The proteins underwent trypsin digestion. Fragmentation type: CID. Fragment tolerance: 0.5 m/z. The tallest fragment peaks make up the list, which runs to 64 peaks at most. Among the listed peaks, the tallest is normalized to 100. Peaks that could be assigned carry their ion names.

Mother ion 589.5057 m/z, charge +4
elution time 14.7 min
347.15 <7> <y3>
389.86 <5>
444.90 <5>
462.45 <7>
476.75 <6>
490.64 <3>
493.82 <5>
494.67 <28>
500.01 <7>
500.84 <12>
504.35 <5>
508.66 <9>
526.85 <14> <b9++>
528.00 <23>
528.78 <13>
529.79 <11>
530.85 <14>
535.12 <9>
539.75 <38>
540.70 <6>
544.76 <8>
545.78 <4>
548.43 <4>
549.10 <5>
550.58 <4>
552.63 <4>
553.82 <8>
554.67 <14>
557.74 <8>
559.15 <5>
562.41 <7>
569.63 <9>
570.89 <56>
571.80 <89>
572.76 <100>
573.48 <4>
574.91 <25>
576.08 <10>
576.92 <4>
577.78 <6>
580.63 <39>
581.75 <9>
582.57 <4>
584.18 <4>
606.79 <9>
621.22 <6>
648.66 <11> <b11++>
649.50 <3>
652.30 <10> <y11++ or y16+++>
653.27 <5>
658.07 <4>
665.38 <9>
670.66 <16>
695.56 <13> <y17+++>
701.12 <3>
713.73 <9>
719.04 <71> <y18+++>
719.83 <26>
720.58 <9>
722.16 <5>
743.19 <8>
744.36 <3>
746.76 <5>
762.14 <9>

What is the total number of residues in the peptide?
20 residues.

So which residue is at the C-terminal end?
That is lysine (K).

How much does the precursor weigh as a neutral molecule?
In daltons, 2353.994, from (m/z − 1.00728) × 4.

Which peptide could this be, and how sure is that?
AEAEHDRDQDEPNKEEDAEK, confident, 98%

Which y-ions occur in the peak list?
y3, y17 and y18.

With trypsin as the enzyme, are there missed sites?
The number of missed sites is 2: after R7 and K14.